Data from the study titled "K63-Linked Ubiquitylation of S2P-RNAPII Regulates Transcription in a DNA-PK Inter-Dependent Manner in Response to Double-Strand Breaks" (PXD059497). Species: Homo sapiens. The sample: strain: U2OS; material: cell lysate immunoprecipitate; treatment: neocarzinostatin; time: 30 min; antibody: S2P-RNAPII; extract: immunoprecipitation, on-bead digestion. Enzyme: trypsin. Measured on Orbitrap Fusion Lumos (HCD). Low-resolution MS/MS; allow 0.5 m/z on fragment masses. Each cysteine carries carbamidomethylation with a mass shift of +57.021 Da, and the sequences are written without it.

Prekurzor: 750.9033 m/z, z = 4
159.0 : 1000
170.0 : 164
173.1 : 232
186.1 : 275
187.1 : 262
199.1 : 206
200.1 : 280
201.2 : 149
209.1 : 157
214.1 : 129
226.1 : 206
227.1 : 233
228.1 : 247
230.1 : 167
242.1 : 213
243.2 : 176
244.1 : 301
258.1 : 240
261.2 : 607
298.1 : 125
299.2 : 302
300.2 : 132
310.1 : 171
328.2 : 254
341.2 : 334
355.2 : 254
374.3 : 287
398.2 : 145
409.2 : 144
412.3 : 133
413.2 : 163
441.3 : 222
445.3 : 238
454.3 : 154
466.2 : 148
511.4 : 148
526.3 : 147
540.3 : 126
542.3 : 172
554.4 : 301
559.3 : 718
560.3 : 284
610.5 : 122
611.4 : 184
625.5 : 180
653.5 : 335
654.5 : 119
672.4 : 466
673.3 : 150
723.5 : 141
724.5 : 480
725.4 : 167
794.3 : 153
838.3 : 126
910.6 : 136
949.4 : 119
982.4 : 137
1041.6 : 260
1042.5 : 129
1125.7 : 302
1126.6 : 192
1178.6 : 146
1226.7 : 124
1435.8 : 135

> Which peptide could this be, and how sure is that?
AKQLLVAWQDQEGVHATPENLINALNK, very strong

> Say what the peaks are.
159.0 is Imm-W, 559.3 is y5, 261.2 is y2, 724.5 is b7, 672.4 is y6, 653.5 is b6, 1125.7 is y10, 554.4 is b5, 244.1 is y2-NH3, 374.3 is y3, 560.3 is y5 isotope, 200.1 is b2, 328.2 is b3, 445.3 is y4, 441.3 is b4, 1126.6 is y10 isotope, 625.5 is a6, 542.3 is y5-NH3, 310.1 is b3-H2O, 725.4 is b7 isotope, 673.3 is y6 isotope, 982.4 is y18++, 910.6 is b8, 1226.7 is y11, 654.5 is b6 isotope